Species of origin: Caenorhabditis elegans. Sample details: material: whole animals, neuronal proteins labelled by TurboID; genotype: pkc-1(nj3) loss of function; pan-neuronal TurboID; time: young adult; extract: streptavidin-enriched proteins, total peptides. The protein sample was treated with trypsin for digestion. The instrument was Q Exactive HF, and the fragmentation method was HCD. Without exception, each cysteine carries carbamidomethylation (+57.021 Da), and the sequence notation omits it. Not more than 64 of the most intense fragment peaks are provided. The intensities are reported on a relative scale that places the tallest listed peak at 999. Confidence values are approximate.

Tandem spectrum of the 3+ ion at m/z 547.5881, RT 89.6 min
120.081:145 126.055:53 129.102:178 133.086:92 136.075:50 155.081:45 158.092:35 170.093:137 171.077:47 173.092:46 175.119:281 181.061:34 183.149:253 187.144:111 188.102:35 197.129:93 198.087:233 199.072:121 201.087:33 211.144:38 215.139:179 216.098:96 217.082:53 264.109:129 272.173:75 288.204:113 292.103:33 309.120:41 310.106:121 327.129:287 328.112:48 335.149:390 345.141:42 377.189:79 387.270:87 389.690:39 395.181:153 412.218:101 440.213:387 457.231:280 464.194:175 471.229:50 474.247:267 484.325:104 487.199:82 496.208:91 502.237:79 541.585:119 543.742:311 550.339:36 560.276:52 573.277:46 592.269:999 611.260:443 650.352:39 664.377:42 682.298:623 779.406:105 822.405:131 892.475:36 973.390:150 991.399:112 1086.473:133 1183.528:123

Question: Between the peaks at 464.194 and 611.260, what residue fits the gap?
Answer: The interval measures 147.066 and matches phenylalanine (F), residue mass 147.068.

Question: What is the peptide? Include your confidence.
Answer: (pyro)-QSEIPLNGHAFECR
Confidence in the match: 99%
Competing matches: n/a

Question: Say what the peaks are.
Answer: 120.081: immonium F, 158.092: y1-17, 171.077: a2, 175.119: y1, 181.061: b2-18, 183.149: internal IP-28, 199.072: b2, 211.144: internal IP, 217.082: internal SE, 310.106: b3-18, 328.112: b3, 335.149: y2, 464.194: y3, 471.229: b9-18^2+, 487.199: y8-17^2+, 541.585: parent-18^3+, 543.742: y9-17^2+, 592.269: y10-17^2+, 611.260: y4, 682.298: y5, 822.405: b8, 973.390: y8-17, 1086.473: y9-17, 1183.528: y10-17

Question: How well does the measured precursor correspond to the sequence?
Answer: By calculation the m/z is 547.5877, which means an error of +0.7 ppm.

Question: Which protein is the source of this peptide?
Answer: Methylcrotonoyl-CoA carboxylase subunit alpha, mitochondrial (mccc-1, O45430), residues 342 to 355.